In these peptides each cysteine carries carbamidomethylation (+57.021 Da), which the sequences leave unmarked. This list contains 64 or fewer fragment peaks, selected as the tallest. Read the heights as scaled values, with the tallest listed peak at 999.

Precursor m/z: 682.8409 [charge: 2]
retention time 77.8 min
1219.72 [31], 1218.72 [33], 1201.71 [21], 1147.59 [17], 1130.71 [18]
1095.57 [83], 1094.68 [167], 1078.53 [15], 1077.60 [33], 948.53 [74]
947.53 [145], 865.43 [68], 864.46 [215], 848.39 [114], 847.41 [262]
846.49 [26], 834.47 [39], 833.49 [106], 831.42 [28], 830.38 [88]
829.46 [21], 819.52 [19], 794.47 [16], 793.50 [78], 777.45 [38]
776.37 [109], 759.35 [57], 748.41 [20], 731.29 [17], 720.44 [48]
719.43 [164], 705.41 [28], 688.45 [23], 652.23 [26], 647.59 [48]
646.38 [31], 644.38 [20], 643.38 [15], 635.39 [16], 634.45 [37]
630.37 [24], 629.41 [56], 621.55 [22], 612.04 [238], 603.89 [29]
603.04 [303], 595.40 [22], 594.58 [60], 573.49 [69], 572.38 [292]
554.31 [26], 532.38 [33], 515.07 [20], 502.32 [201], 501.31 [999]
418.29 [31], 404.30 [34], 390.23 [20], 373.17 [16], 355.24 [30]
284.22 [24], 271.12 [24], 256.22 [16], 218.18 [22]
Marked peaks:
218.18	y2
271.12	b3
404.30	y3
418.29	b4
501.31	y4
502.32	y4 M+1
532.38	b5
554.31	y5-H2O
572.38	y5
573.49	y5 M+1
603.04	y10-H2O++
612.04	y10++
629.41	b6-NH3
630.37	b6-NH3 M+1
646.38	b6
719.43	y6
720.44	y6 M+1
776.37	b7-NH3
777.45	b7-NH3 M+1
793.50	b7
794.47	b7 M+1
833.49	y7
834.47	y7 M+1
846.49	b8-H2O
847.41	b8-NH3
848.39	b8-NH3 M+1
864.46	b8
865.43	b8 M+1
947.53	y8
948.53	y8 M+1
1077.60	y9-NH3
1078.53	y9-NH3 M+1
1094.68	y9
1095.57	y9 M+1
1147.59	b10
1201.71	b11-NH3
1218.72	b11
1219.72	b11 M+1
Peptide call: AAQFNNFAPWAK (prob. 99%)
Elemental formula: C65H89N17O16
Error: -0.1 ppm
Matched intensity: 85%
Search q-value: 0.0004
Precursor neutral mass: 1363.667 Da

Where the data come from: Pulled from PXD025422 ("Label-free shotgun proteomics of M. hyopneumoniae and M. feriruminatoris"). The study's record names Mesomycoplasma hyopneumoniae 232 and Mycoplasma feriruminatoris. Sample details: strain: 232; material: cells; medium: Hayflick medium without glucose with 0.5% sodium pyruvate; time: 48 h growth. Enzyme used for proteolysis: trypsin. The mass spectrometer used was LTQ Orbitrap Velos, with CID as the fragmentation method. Fragment m/z values are accurate only to about 0.5.